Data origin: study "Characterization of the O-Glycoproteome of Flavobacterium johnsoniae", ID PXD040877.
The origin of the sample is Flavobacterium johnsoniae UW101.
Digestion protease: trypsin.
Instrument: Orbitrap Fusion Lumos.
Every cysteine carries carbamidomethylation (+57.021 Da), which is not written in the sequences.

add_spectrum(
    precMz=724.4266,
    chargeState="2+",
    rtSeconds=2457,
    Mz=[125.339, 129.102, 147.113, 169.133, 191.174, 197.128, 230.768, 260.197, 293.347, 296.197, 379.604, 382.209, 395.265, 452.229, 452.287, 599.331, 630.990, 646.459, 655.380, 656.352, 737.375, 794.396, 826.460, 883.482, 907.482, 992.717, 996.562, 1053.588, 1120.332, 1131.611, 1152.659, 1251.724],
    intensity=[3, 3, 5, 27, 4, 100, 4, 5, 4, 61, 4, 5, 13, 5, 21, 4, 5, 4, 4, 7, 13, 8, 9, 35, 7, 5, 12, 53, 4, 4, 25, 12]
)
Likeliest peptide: (+26.02)-VAVVGLGGLGHMAIK
Match confidence: 90%
Modifications: an acetaldehyde adduct on the N-terminus
Monoisotopic mass: 1446.8381 Da
Matched intensity: 83%
Protein match: Alcohol dehydrogenase GroES domain protein (Fjoh_3293, A5FER6)
Residues: 181-195
Precursor neutral mass: 1446.839 Da
Order taken from the database: V1-A2, G8-L9, H11-A13
Fragment matches:
129.10 → y1-H2O
147.11 → y1
169.13 → a2
197.13 → b2
260.20 → y2
296.20 → b3
395.27 → b4
452.29 → b5
599.33 → y5
656.35 → y6
826.46 → y8
883.48 → y9
996.56 → y10
1053.59 → y11
1152.66 → y12
1251.72 → y13